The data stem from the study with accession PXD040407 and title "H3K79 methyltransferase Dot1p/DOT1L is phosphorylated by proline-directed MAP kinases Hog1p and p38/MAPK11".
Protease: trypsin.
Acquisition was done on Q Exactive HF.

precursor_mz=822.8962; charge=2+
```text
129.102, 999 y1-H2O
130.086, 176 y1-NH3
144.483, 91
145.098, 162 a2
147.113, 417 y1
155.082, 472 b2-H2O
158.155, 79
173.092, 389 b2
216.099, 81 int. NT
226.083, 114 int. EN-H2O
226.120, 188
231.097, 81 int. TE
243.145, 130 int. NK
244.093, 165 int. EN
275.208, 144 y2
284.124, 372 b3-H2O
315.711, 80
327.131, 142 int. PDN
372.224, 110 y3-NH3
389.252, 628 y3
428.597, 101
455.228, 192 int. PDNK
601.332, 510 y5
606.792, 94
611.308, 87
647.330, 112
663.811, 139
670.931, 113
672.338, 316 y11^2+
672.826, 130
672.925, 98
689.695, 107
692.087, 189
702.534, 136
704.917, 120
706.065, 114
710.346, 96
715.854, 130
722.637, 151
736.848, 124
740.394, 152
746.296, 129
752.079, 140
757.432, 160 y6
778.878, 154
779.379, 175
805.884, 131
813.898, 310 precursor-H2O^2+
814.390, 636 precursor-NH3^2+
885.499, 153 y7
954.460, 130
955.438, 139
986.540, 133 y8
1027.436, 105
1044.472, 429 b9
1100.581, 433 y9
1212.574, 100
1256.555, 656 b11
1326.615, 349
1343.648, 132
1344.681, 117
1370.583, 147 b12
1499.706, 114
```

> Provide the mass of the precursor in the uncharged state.
From (m/z − 1.00728) × 2 we get 1643.778 Da.

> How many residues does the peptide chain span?
Number of residues: 14.

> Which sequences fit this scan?
ATENENTQRPDNKK
Estimated confidence: 99%

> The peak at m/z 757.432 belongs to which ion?
The peak at m/z 757.432 belongs to y6, i.e. the last 6 residues (RPDNKK), charge 1+.